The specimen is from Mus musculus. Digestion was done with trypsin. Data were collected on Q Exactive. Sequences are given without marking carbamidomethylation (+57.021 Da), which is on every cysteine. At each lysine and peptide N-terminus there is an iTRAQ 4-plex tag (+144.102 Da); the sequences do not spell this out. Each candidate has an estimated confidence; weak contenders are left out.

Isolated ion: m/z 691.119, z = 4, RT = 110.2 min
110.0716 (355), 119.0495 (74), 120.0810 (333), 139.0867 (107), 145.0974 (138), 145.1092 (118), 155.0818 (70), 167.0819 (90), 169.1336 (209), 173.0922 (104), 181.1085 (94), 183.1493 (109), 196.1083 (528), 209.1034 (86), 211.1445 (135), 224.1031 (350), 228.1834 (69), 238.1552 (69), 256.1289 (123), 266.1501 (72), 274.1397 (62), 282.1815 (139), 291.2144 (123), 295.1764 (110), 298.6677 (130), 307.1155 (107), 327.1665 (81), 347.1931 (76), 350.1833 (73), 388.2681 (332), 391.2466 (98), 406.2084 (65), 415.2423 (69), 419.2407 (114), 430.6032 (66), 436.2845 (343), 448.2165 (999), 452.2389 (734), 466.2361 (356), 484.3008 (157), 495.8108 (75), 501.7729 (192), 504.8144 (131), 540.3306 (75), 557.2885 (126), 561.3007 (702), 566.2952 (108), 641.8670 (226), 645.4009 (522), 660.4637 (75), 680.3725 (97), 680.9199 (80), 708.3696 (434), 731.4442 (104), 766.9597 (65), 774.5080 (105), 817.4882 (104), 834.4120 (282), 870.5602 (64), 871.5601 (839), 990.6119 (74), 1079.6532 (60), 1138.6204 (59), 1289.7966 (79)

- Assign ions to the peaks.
  y1 +K (291.2144), y2 +P (388.2681), y3 +K (660.4637), y4 +N (774.5080), y5 +P (871.5601), y5(2+) (436.2845), y6(2+) +H (504.8144), y7 +A (1079.6532), y7(2+) (540.3306), y9 +PL (1289.7966), y9(2+) (645.4009), y9(3+) (430.6032), y10(2+) +A (680.9199), y11(2+) +T (731.4442), y12(2+) +A (766.9597), y13(2+) +T (817.4882), b3 +TSD (448.2165), b4 +I (561.3007), b5 +F (708.3696), b7-98 (834.4120), b20-98(2+) (1138.6204), a5 (680.3725), internal TA-28 (145.0974), internal TA-18 (155.0818), internal TA (173.0922), internal AH-28 (181.1085), internal PL-28 (183.1493), internal AH (209.1034), internal PL (211.1445), internal TAT-18 (256.1289), internal TAT (274.1397), internal APL (282.1815), internal PLAH (419.2407), internal PNK (484.3008), imm H (110.0716), imm F (120.0810), intact tag (145.1092)

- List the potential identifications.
  TSDIFGS[+79.9663]PVTATAPLAHPNKPK [99%]

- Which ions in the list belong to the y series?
  y1, y2, y3, y4, y5, y6, y7, y9, y10, y11, y12 and y13.